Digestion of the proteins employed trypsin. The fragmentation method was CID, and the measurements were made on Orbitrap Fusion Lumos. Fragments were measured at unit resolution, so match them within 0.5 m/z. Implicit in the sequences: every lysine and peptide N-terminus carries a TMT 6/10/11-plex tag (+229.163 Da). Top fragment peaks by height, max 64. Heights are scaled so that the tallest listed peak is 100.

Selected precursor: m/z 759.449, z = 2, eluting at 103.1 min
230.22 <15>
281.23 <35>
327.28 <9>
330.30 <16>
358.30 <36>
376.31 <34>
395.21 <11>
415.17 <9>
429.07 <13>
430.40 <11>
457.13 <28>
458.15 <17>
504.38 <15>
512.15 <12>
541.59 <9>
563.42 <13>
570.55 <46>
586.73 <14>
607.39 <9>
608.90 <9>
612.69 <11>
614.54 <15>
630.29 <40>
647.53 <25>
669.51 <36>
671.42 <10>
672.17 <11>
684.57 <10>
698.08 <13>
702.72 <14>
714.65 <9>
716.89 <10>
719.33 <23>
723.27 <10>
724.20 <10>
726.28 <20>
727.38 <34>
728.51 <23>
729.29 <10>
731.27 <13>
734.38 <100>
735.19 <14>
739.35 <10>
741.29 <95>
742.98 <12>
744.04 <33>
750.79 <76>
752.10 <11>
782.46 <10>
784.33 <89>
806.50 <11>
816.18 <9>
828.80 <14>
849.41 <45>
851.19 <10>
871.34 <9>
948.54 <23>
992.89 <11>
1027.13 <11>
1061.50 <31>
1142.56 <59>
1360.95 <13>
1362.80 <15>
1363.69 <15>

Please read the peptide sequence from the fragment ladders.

The precursor is at m/z 759.449, its charge is 2+, and its neutral mass is 1516.883 Da.

Here is the y series, read from the C-terminus and starting from water plus a proton (19.018):
y1 376.31: +357.29 = K(+229.16)
y 647.53: +271.22 = possibly D + R
y 734.38: +86.85 = S
y 849.41: +115.03 = D
y 948.54: +99.13 = V
y 1061.50: +112.96 = L/I
Taking the last y ion from MH+ leaves 456.39 = possibly A + R, or L/I + N, or Q + V, after taking off the terminal +229.16

b ladder as read from the N-terminus, with a proton (1.007) as the base:
b1 358.30: +357.29 = Q with the terminal +229.16
b2 457.13: +98.83 = V
b3 570.55: +113.42 = L/I
b4 669.51: +98.96 = V
b5 784.33: +114.82 = D
b6 871.34: +87.01 = S
b 1142.56: +271.22 = possibly D + R
Gap between the last b ion and the whole peptide (MH+, less water): 357.32 = K(+229.16)

These steps get as far as QVLVDS{271.22}K, leaving the gaps open. L stands for leucine or isoleucine, which have the same mass.

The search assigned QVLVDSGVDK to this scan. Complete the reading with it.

GVD weighs 271.117, for the gap of 271.22.
Total: 1516.887 Da calculated, 1516.883 Da from the precursor.

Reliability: 0.99
Labelled peaks:
734.38: y5
784.33: b5
750.79: precursor-H2O++
1142.56: b9
570.55: b3
849.41: y6
358.30: b1
669.51: b4
376.31: y1
1061.50: y8
457.13: b2
647.53: y4
948.54: y7
330.30: a1
735.19: y5 iso1
871.34: b6